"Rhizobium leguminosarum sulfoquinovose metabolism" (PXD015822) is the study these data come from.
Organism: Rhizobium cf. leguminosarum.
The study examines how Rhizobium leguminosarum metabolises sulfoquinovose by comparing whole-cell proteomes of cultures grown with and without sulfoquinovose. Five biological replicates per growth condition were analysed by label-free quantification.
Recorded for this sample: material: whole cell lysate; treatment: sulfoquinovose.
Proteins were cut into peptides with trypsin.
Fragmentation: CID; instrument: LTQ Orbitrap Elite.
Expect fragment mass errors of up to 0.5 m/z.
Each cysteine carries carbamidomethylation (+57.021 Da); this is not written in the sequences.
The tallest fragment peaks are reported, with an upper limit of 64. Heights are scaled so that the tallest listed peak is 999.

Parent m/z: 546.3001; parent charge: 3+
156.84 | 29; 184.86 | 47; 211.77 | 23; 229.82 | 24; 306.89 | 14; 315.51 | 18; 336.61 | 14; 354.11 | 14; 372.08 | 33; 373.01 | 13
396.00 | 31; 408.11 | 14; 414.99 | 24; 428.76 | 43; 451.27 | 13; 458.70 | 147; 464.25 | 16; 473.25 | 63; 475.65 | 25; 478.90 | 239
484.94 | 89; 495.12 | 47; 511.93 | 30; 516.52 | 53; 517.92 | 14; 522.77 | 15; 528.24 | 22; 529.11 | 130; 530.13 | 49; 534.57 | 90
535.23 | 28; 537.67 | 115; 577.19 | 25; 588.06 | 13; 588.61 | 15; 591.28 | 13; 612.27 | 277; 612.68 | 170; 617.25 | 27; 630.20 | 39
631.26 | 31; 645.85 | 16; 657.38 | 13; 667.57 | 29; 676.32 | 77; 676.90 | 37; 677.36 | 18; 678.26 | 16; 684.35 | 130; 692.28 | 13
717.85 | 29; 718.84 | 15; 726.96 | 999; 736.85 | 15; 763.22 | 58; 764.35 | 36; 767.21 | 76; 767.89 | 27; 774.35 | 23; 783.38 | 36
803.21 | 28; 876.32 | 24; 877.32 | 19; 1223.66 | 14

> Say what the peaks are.
726.96 → y12++
612.27 → y10++
484.94 → y12+++
676.32 → y11++
473.25 → b9++
763.22 → y6
428.76 → b8-H2O++
783.38 → y13++
764.35 → y6 isotope
717.85 → y12-H2O++
577.19 → y4
876.32 → y7
1223.66 → y10

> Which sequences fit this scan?
ALTQPHLIADWLMK
Assignment confidence: 99%

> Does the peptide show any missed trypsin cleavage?
There are none.

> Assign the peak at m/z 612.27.
m/z 612.27: y10++, the last 10 residues (PHLIADWLMK), charge 2+.

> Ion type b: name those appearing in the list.
b9.

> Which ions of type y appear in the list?
y4, y6, y7, y10, y11, y12 and y13.